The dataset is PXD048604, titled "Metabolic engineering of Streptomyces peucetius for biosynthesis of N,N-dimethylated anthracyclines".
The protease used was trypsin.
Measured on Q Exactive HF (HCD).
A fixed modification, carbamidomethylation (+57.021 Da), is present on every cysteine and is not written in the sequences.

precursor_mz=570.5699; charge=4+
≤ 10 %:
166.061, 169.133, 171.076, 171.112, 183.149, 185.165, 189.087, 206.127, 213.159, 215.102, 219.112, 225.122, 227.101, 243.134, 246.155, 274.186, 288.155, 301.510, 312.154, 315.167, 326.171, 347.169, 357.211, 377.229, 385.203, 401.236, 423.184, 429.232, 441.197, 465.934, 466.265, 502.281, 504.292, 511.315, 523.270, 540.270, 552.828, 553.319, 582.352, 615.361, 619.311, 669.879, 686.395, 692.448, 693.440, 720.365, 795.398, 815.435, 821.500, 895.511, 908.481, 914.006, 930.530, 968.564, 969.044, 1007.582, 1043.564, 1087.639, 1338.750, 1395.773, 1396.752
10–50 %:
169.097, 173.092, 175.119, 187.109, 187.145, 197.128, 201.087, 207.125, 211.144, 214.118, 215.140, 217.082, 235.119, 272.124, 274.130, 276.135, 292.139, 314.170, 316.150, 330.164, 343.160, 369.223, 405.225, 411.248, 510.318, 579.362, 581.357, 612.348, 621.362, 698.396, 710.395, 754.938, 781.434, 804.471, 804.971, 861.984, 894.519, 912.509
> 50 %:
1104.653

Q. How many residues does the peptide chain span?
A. Residue count: 22.

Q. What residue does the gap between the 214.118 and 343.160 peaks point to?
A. Difference 129.042, in line with glutamate (E) (residue mass 129.043).

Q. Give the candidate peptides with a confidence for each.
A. AAAELTDVLGPHPLLAEAVHVR (prob. 99%)

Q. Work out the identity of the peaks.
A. y1 = 175.12, y2 = 274.19, y3 = 411.25, y3++ = 206.13, y4 = 510.32, y5 = 581.36, y6 = 710.40, y7 = 781.43, y8 = 894.52, y9 = 1007.58, y10 = 1104.65, y10++ = 552.83, y11++ = 621.36, y12 = 1338.75, y12++ = 669.88, y13 = 1395.77, y13++ = 698.40, y13+++ = 465.93, y14++ = 754.94, y15++ = 804.47, y16++ = 861.98, y17++ = 912.51, y18++ = 969.04, b3 = 214.12, b4 = 343.16, y10-NH3 = 1087.64, y11-H2O++ = 612.35, a4 = 315.17, int LG = 171.11, int AE-CO = 173.09, int PL-CO = 183.15, int VL-CO = 185.17, int DV-CO = 187.11, int LT-CO = 187.15, int TD-CO = 189.09, int LT-H2O = 197.13, int AE = 201.09, int PH-CO = 207.13, int PL = 211.14, int VL = 213.16, int DV = 215.10, int LT = 215.14, int TD = 217.08, int EL-H2O = 225.12, int PH = 235.12, int EL = 243.13, int AAE = 272.12, int GPH = 292.14, int LTD-H2O = 312.15, int AEL = 314.17, int TDV = 316.15, int LTD = 330.16, int LGPH = 405.23, int LTDV = 429.23, y13+++ 13C = 466.27, y15++ 13C = 804.97

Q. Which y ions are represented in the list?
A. y1, y2, y3, y4, y5, y6, y7, y8, y9, y10, y11, y12, y13, y14, y15, y16, y17 and y18.

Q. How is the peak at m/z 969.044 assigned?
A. m/z 969.044 = y18++; the last 18 residues (LTDVLGPHPLLAEAVHVR), charge 2+.

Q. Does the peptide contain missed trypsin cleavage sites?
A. None were missed.